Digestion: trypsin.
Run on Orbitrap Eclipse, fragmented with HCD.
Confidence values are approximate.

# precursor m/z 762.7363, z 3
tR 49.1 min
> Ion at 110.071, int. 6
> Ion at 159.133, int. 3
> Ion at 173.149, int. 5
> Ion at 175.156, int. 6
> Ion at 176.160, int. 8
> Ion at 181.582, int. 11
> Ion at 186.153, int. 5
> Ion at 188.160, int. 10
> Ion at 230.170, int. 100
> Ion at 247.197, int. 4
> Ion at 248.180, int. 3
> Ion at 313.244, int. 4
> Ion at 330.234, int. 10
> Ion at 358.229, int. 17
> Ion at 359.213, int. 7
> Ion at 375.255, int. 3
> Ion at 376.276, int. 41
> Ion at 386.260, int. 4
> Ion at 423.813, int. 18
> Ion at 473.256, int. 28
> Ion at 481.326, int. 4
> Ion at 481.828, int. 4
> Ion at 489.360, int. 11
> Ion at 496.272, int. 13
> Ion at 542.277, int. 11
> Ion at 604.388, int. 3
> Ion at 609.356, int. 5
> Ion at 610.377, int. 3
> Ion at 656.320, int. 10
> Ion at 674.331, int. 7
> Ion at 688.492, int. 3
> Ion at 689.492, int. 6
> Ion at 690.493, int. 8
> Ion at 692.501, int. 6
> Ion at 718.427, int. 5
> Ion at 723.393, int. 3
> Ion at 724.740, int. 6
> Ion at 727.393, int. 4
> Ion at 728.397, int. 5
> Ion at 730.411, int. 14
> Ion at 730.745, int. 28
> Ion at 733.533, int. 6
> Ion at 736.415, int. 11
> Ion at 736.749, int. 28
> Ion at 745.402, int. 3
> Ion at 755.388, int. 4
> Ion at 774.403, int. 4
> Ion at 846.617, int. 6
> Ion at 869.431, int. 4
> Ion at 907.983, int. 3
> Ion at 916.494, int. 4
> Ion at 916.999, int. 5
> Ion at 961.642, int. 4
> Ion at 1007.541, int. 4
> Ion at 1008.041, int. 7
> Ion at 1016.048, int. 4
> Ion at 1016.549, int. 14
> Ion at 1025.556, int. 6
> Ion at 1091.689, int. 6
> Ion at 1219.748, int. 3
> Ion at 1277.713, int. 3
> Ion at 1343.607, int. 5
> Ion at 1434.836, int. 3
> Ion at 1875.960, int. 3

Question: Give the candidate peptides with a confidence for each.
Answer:
1. (tmt)-QDS(ph)NVNTQEDLK(tmt)K(tmt), probability 90%
2. (tmt)-QDSNVNT(ph)QEDLK(tmt)K(tmt), probability 10%

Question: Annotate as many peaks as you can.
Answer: intact tag = 230.170; a1+ = 330.234; b1+ = 358.229; y1+ = 376.276; y3++ = 423.813; b2+ = 473.256; y4++ = 481.326; y4++ isotope = 481.828; b3-H3PO4+ = 542.277; b4-H3PO4+ = 656.320; y2+ = 733.533; b5-H3PO4+ = 755.388; y3+ = 846.617; b6-H3PO4+ = 869.431; y4+ = 961.642

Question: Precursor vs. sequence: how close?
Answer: The calculated m/z equals 762.7364; accordingly, the error equals -0.1 ppm.

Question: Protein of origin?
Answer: Pre-mRNA-processing ATP-dependent RNA helicase PRP5, putative (PF3D7_0508700, Q8I416), residues 547 to 559.

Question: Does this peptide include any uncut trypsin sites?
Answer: The number of missed sites is 1: after K12.